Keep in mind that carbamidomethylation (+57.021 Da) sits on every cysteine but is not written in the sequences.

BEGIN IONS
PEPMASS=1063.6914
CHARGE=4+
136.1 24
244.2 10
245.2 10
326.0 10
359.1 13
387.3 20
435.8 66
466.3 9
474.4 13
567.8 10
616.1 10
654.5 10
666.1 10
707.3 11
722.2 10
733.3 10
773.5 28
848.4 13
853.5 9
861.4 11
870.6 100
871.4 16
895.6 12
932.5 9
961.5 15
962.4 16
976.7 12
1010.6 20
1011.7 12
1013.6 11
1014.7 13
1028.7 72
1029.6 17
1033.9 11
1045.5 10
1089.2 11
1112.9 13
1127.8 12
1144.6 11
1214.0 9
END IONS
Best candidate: unknown

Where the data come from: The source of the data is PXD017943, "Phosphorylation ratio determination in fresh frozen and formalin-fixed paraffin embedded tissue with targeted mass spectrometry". The analysed material came from Homo sapiens. Conditions of this sample: material: fresh frozen brain tissue; clinical group: glioblastoma multiforme. The data come from Orbitrap Fusion Lumos. Fragment masses are of low resolution, good to about 0.5 m/z.